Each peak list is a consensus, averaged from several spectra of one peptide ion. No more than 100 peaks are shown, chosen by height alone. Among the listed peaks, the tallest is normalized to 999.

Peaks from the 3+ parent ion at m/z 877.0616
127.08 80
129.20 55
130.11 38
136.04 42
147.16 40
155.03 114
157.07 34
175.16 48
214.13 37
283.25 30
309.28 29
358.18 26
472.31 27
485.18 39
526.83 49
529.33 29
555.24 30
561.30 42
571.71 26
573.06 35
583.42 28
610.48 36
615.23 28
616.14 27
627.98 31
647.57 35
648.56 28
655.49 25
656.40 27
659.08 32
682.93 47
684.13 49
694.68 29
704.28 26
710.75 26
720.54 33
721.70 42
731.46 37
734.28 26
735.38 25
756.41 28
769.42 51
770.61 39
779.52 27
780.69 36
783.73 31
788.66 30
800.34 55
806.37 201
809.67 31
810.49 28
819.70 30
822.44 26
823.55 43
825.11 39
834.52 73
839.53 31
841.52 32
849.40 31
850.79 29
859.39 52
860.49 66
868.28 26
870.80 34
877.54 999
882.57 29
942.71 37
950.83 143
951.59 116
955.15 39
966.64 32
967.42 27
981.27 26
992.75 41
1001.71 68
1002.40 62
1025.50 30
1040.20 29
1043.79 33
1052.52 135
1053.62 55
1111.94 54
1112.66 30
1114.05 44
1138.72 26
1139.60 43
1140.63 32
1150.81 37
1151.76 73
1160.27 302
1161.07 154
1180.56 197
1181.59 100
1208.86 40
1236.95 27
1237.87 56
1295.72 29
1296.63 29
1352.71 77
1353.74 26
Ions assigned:
ion	m/z
y1+ +R	175.16
y5+	655.49
y6+ +N	769.42
y8+ +PW	1052.52
y10+ +GA	1180.56
y11+ +N[Deamidated]	1295.72
y12+ +G	1352.71
y14++ +HQ	809.67
y17++ +PGE	950.83
y18++ +T	1001.71
y21++ +PGY	1160.27
y22++ +P	1208.86
y22+++	806.37
b3+ +GVG	214.13
a2+	129.20
immonium Y	136.04
y8+ isotope	1053.62
y10+ isotope	1181.59
y11+ isotope	1296.63
y12+ isotope	1353.74
Possible peptides: {"GVGPPGYTPGEHQGN[Deamidated]GAPWNTSYER": 0.98}
Elemental formula: C115H161N33O39
Theoretical neutral mass: 2628.1629 Da
Cleavages seen: 12 of 24
Order taken from the database: G1-G3, P5-Y7, P9-E11, H12-Q13, G16-A17, P18-W19, T21-E24

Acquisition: Source species: Zea mays. Which fragmentation method? HCD. The fragment scans are low resolution (about ±0.5 m/z).